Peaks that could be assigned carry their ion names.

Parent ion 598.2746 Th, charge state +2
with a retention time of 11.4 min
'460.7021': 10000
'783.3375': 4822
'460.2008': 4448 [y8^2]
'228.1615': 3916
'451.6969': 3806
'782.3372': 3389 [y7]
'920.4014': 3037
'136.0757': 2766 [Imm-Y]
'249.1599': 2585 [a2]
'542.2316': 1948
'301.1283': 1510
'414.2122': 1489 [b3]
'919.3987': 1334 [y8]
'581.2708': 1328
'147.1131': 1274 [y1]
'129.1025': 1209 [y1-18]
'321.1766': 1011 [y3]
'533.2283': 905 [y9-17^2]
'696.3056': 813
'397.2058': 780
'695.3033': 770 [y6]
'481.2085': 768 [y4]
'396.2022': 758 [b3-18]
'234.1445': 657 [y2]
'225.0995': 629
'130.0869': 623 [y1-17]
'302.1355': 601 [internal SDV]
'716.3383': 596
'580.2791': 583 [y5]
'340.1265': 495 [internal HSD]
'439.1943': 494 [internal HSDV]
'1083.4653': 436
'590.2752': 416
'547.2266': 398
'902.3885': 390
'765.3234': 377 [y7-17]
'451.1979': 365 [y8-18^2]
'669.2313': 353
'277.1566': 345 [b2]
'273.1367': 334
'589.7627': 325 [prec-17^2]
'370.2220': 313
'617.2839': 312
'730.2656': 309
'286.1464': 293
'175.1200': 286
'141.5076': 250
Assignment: LYHSDVC[Carbamidomethyl]SSK (99%)
Modifications: carbamidomethylation on C7; Precursor error: +0.6 ppm; Cleavages seen: 8 of 9; Source protein: Transmembrane serine protease 2 (TMPRSS2, A0A9L0T1K7); Position in protein: 225-234; Species: Equus caballus; Neutral mass: 1194.535 Da; Residues the ladder does not order: L1-Y2

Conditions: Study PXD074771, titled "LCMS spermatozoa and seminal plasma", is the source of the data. This one is from Equus caballus. Experimental condition: material: spermatozoa (semen pellet). Protein digestion was performed with trypsin. MS/MS on Q Exactive HF, fragmentation by HCD.